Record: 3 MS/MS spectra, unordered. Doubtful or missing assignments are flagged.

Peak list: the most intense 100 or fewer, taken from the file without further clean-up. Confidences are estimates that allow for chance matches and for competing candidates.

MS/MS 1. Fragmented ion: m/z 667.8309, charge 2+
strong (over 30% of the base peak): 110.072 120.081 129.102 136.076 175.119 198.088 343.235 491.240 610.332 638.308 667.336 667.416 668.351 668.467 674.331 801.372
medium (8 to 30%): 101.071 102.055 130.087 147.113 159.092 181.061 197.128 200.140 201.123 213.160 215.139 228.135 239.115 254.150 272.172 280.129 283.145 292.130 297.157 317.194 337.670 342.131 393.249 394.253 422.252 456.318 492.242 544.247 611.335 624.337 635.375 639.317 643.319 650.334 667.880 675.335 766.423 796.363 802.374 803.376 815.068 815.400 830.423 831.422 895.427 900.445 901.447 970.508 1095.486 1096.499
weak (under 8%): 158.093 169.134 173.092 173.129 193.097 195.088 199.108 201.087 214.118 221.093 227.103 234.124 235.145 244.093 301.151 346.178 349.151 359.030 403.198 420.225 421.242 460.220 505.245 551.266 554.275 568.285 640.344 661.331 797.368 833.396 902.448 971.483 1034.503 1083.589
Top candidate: GGVSGFGVPPASM[Oxidation]R (confidence 0.99)
Modifications: oxidation on M13 | Calculated mass: 1333.6449 Da | Share of listed intensity explained: 23% | Order taken from the database: G1-V3, G5-F6, G7-V8, P9-M13
What each peak is: immonium F at 120.081, y1-NH3 at 158.093, y1 at 175.119, b3 at 214.118, b4-H2O at 283.145, b4 at 301.151, b6 at 505.245, b7-H2O at 544.247, y6-CH4SO at 610.332, y6-CH4SO M+1 at 611.335, b8-H2O at 643.319, b8 at 661.331, y6 at 674.331, y6 M+1 at 675.335, y8-CH4SO at 766.423, y8 at 830.423, y8 M+1 at 831.422, y10-CH4SO at 970.508, y10 at 1034.503

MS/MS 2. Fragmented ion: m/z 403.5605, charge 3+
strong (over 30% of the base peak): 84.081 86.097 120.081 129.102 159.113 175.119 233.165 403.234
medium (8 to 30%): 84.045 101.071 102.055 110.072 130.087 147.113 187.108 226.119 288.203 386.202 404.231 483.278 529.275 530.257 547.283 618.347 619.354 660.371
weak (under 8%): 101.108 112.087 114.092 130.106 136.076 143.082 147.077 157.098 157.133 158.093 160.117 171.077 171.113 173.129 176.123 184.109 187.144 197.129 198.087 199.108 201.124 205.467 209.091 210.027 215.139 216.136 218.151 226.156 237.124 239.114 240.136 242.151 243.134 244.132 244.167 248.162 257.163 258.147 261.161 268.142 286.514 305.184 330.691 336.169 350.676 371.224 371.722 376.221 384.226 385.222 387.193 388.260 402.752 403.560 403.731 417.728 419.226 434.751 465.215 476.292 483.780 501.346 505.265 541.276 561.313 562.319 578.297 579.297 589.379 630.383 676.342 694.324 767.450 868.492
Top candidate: DKPTHEILQK (confidence 0.99)
Modifications: none | Calculated mass: 1207.6561 Da | Share of listed intensity explained: 33% | Order taken from the database: D1-K2, L8-Q9
What each peak is: immonium E-H2O at 84.045, immonium K-NH3 at 84.081, immonium L/I at 86.097, immonium Q at 101.071, immonium K at 101.108, immonium E at 102.055, immonium H at 110.072, y1-H2O at 129.102, y1-NH3 at 130.087, y1-H2O M+1 at 130.106, y1 at 147.113, a2 at 216.136, b2-H2O at 226.119, b2 at 244.132, y2-H2O at 257.163, y2-NH3 at 258.147, PTH internal at 336.169, y3-NH3 at 371.224, y6(2+) at 384.226, y3 at 388.260, prec(3+) at 403.560, y7(2+) at 434.751, PTHE internal at 465.215, y8(2+) at 483.278, y8(2+) M+1 at 483.780, y4 at 501.346, PTHEI internal at 578.297, b5 at 579.297, y5 at 630.383, y6 at 767.450, y7 at 868.492

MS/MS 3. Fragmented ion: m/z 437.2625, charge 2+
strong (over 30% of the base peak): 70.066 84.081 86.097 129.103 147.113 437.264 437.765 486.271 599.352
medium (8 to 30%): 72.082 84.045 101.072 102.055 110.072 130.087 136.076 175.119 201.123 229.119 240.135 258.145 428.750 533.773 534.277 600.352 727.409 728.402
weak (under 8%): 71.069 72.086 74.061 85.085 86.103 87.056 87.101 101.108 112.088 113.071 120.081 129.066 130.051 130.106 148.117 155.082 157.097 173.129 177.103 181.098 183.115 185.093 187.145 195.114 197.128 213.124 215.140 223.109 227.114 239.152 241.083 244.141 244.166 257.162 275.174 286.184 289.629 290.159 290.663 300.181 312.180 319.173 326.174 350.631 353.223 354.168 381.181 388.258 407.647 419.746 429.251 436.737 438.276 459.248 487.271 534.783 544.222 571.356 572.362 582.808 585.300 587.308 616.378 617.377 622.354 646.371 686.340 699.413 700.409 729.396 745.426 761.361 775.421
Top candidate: SRLELQK (confidence 0.80); another sequence or form (confidence 0.20)
What each peak is: immonium E-H2O at 84.045, immonium K-NH3 at 84.081, immonium K-NH3 M+1 at 85.085, immonium L/I at 86.097, immonium L/I M+1 at 87.101, immonium Q at 101.072, immonium K at 101.108, immonium E at 102.055, immonium R-NH3 at 112.088, y1-H2O at 129.103, y1-NH3 at 130.087, y1-H2O M+1 at 130.106, y1 at 147.113, y1 M+1 at 148.117, b2-NH3 at 227.114, b2 at 244.141, y2-H2O at 257.162, y2-NH3 at 258.145, y2 at 275.174, b5(2+) at 300.181, y3 at 388.258, prec-NH3(2+) at 428.750, prec-NH3(2+) M+1 at 429.251, prec(2+) at 437.264, prec(2+) M+1 at 437.765, b4 at 486.271, b4 M+1 at 487.271, a5 at 571.356, a5 M+1 at 572.362, b5 at 599.352, b5 M+1 at 600.352, a6 at 699.413, b6 at 727.409

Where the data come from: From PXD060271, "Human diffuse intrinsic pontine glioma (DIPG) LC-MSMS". Sample species: Homo sapiens. Proteins were proteolysed with trypsin. Mass spectrometer Q Exactive HF, fragmentation HCD.